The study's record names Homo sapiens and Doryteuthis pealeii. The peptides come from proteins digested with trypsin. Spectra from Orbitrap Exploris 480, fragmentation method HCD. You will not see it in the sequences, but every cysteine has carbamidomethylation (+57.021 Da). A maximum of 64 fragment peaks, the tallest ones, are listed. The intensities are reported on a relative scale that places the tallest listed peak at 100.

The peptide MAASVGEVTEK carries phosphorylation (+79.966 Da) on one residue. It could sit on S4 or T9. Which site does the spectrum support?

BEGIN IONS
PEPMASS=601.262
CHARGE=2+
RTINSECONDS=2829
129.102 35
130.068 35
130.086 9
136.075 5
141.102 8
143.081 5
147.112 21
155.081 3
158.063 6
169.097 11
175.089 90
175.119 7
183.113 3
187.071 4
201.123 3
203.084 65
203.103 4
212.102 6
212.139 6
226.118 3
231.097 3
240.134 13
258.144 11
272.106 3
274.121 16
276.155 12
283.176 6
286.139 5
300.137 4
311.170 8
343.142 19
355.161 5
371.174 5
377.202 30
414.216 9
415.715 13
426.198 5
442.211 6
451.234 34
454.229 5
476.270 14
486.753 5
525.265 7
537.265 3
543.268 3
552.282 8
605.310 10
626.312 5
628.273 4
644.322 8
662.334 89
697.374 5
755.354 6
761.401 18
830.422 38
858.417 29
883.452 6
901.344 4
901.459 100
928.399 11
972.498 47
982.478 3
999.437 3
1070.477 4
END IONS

With the modification on S4 there is a fit to y3 at 377.202, y6 at 662.334 and y7 at 761.401; with it on T9 there is not. Site = S4; peptide = MAAS(+79.97)VGEVTEK.

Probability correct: 99%
What each peak is: 901.459 [y9-H3PO4], 175.089 [a2], 662.334 [y6], 203.084 [b2], 972.498 [y10-H3PO4], 830.422 [y8-H3PO4], 129.102 [y1-H2O], 451.234 [y9-H3PO4++], 377.202 [y3], 147.112 [y1], 343.142 [b4-H3PO4], 761.401 [y7], 274.121 [b3], 476.270 [y4], 415.715 [y8-H3PO4++], 276.155 [y2], 258.144 [y2-H2O], 928.399 [y8], 605.310 [y5], 130.086 [y1-NH3], 644.322 [y6-H2O], 442.211 [b5-H3PO4], 143.081 [internal-AA], 286.139 [internal-VGE], 486.753 [y10-H3PO4++], 1070.477 [y10], 187.071 [internal-GE], 203.103 [internal-TE-CO], 628.273 [b7-H3PO4], 201.123 [internal-VT], 183.113 [internal-VT-H2O], 999.437 [y9], 231.097 [internal-TE]